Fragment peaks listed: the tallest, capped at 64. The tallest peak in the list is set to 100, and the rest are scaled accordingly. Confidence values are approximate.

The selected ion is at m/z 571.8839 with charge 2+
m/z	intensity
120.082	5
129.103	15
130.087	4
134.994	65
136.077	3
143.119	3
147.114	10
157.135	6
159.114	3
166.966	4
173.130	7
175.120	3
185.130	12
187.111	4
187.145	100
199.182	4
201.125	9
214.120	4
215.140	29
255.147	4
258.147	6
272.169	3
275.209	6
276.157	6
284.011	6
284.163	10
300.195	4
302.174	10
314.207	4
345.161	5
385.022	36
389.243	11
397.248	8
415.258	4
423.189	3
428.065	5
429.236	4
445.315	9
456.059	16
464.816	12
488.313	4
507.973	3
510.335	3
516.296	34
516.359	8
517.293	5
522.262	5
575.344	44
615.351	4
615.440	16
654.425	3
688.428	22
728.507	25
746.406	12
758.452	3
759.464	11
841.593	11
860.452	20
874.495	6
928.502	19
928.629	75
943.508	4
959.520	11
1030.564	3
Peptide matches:
1. TISLLVAGLKK (confident)
Modified residues: none; Calculated monoisotopic mass: 1141.7434 Da; Precursor error: +8.6 ppm; Share of listed intensity explained: 44%; Source protein: Cytoplasmic dynein 1 heavy chain 1 (DYNC1H1, Q14204); Organism: Homo sapiens; Measured neutral mass: 1141.753 Da; Order not fixed by the main ion series: T1-I2, L5-V6, G8-L9
Fragment matches:
187.145,a2
928.629,y9
215.140,b2
728.507,y7
129.103,y1-H2O
464.816,y9²⁺
841.593,y8
302.174,b3
147.114,y1
284.163,b3-H2O
201.125,IS internal
445.315,y4
516.359,y5
397.248,b4-H2O
173.130,IS-CO internal
275.209,y2
314.207,ISL internal
130.087,y1-NH3
415.258,b4
510.335,b5-H2O

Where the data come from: The sample analysed here came from Homo sapiens. Peptides were fragmented with HCD.